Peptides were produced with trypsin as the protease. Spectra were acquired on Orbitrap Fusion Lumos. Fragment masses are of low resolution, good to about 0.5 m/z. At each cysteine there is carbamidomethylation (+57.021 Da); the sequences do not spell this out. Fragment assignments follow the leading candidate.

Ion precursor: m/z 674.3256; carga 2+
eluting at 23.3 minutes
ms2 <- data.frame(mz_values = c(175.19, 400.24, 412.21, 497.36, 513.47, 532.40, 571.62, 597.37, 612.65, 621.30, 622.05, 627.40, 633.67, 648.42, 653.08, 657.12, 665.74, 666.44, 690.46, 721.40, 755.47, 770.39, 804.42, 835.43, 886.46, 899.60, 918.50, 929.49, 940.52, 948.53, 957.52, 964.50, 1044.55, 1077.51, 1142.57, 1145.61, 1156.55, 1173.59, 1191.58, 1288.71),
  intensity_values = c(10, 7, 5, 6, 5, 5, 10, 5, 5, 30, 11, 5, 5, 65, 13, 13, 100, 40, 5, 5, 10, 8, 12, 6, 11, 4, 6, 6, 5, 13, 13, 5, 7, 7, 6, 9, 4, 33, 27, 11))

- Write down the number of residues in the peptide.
  Residue count: 11.

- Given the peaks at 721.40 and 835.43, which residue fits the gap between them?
  Spacing 114.03 -> asparagine (N), residue mass 114.04.

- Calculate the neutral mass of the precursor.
  Applying (m/z − 1.00728) × 2 yields 1346.637 Da.

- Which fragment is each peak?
  175.19 y1; 721.40 y6; 835.43 y7; 948.53 y8; 1077.51 y9; 1191.58 y10; 400.24 b3; 513.47 b4; 627.40 b5; 755.47 b6; 886.46 b7; 957.52 b8; 1044.55 b9; 1173.59 b10; 940.52 b8-NH3; 1156.55 b10-NH3; 929.49 a8; 1145.61 a10; 665.74 precursor-H2O++

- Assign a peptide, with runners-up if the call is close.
  RNELNQMASER
Confidence in the match: 99%

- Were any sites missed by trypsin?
  1 altogether: after R1.

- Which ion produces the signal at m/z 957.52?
  mz=957.52; ion=b8; description=the first 8 residues (RNELNQMA), charge 1+

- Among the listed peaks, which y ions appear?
  y1, y6, y7, y8, y9 and y10.